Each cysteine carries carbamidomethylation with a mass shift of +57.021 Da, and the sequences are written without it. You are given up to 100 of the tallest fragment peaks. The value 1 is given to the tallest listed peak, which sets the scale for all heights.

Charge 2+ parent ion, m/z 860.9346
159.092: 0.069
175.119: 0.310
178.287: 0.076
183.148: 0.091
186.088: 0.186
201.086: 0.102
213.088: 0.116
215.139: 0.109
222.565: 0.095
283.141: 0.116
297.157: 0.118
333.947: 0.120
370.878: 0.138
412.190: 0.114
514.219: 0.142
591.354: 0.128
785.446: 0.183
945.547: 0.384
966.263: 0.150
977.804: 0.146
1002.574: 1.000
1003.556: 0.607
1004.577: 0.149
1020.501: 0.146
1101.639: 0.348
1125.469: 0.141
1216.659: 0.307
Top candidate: GGAGDFDVGPSGLVFVAR, fairly high, 90%
Calculated monoisotopic mass: 1719.8580 Da; Error: -2.0 ppm; Intensity explained: 48%; Protein: Dipeptidyl-peptidase V (MMYC01_209921, A0A175VPZ5); Species: Madurella mycetomatis; Peptide ends: one end was not made by the enzyme
Peaks accounted for: 175.119 [y1+] | 591.354 [y5+] | 945.547 [y9+] | 1002.574 [y10+] | 1101.639 [y11+] | 1216.659 [y12+] | 186.088 [b3+]

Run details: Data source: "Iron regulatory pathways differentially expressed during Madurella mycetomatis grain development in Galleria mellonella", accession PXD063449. Derived from Madurella mycetomatis. Recorded for this sample: strain: MM55; material: mycelia; treatment: iron limitation; time: 7 days; medium: iron-deplete yeast nitrogen base with glucose and glutamine, pH 6.5; extract: SDS lysate, FASP tryptic digest. Proteins were proteolysed with trypsin. For these measurements the instrument was Q Exactive and fragmentation was done by HCD.